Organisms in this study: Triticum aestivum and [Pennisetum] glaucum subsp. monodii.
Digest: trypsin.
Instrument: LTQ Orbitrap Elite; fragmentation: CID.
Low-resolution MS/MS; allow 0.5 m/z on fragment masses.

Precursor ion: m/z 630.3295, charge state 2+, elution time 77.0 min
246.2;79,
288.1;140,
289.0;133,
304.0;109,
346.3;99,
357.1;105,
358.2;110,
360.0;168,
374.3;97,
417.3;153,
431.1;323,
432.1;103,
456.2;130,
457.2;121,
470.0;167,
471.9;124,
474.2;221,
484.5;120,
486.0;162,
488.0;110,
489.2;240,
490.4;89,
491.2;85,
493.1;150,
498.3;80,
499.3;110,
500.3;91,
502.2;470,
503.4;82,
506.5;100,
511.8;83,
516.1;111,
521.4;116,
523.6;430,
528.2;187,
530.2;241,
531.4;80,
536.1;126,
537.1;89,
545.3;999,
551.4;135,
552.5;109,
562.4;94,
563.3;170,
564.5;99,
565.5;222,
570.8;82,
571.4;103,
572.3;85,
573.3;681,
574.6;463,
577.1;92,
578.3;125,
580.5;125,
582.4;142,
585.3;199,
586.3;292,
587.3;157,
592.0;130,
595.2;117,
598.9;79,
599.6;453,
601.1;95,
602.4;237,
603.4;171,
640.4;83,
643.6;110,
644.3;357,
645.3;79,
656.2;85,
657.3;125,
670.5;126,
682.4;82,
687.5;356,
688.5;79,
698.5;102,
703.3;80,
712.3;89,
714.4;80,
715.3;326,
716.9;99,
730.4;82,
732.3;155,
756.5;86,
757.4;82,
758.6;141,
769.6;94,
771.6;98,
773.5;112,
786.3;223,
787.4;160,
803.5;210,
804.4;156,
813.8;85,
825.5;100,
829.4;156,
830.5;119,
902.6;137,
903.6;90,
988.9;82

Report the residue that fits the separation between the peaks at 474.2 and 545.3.
The peaks are 71.1 apart, matching alanine (A) with residue mass 71.0.

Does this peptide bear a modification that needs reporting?
Yes - acetylation on the N-terminus and oxidation on M1.

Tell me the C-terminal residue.
Lysine, symbol K.

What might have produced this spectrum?
1) [Acetyl]-M[Oxidation]ARGAAAAAAAAAK - 99%

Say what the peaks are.
545.3 b5 | 573.3 y7 | 502.2 y6 | 644.3 y8 | 687.5 b7 | 715.3 y9 | 431.1 y5 | 786.3 y10 | 474.2 b4 | 528.2 b5-17 | 360.0 y4 | 829.4 b9 | 417.3 b3 | 456.2 b4-18 | 432.1 y5 13C | 645.3 y8 13C | 688.5 b7 13C

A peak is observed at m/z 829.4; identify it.
m/z 829.4, ion b9, the first 9 residues (MARGAAAAA), charge 1+.

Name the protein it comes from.
60S ribosomal protein L22 (CFC21_015454, A0A9R1DWK0, Triticum aestivum), residues 1 to 14.

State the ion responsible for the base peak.
m/z 545.3 = b5; the first 5 residues (MARGA), charge 1+.